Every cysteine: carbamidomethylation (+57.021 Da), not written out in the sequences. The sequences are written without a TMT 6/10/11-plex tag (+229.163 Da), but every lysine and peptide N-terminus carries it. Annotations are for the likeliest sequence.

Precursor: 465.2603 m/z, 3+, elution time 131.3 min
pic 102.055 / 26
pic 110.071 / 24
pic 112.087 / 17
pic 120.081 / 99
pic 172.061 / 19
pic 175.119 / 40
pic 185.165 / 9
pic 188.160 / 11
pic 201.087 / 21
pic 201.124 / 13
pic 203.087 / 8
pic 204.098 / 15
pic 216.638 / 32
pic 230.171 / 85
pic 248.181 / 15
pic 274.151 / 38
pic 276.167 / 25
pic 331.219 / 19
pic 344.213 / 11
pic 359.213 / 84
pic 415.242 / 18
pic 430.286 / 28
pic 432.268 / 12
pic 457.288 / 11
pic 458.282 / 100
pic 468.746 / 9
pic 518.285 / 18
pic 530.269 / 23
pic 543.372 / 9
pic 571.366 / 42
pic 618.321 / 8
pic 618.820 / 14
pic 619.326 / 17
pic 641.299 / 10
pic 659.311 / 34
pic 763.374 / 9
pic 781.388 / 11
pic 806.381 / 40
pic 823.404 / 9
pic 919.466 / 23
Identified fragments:
mz,ion
102.055,immonium E
112.087,immonium R-NH3
120.081,immonium F
175.119,y1
216.638,y3^2
230.171,whole tag
274.151,y4^2
276.167,y2
331.219,a1
359.213,b1
415.242,y3-NH3
430.286,a2
432.268,y3
458.282,b2
468.746,y7^2
518.285,y8^2
530.269,y4-NH3
543.372,a3
571.366,b3
659.311,y5-NH3
806.381,y6-NH3
823.404,y6
919.466,y7-NH3
Likeliest peptide: EVLFEDRTR
Probability correct: 0.99
PTMs: only the fixed ones
Molecular formula: C58[13C]4H101N16[15N]O19
Precursor error: +1.9 ppm
Share of listed intensity explained: 79%
Backbone bonds with an ion: 7 of 8
Protein's organism: Mus musculus
Measured neutral mass: 1392.759 Da

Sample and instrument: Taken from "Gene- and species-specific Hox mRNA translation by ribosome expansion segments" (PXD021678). The sample derives from Mus musculus. enzyme=trypsin. These are HCD spectra acquired on LTQ Orbitrap Elite.